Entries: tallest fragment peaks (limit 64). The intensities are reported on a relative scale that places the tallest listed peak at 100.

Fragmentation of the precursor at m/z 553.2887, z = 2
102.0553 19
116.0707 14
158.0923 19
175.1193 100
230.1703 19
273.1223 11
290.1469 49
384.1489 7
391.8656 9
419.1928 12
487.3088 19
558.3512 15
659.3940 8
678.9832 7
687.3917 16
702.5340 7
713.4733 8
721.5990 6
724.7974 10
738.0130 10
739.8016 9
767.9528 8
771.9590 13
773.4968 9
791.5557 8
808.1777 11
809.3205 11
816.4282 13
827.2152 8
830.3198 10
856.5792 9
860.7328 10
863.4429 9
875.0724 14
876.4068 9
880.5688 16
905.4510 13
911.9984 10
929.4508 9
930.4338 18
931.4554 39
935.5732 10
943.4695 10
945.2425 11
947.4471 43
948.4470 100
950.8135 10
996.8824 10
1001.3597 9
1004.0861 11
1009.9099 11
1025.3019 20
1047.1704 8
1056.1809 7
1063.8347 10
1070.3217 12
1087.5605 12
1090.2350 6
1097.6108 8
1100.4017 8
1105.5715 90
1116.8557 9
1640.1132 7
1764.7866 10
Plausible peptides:
- EK[+229.1629]AEEDR 95%
PTMs: a TMT 6/10/11-plex tag on K2
Theoretical neutral mass: 1104.5614 Da
Error: +1.3 ppm
Matched intensity: 40%
Bond coverage: 5 of 6
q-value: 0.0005
Order not fixed by the main ion series: E1-K2
Assigned peaks: y1 (175.1193) | y2 (290.1469) | y3 (419.1928) | b2 (487.3088) | b3 (558.3512) | b4 (687.3917) | b5 (816.4282) | b6 (931.4554) | y1-NH3 (158.0923) | y2-NH3 (273.1223) | a1 (102.0553) | a4 (659.3940) | p (1105.5715) | tag ion (230.1703)

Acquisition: Material from Mus musculus was analysed. Conditions of this sample: material: brain myelin; mixed conditions: wild type and FA2H knockout at 6, 13 and 17 months. Proteins were digested with trypsin. Instrument = LTQ Orbitrap Velos. Charge deconvolution was applied to those fragments whose charge was readable.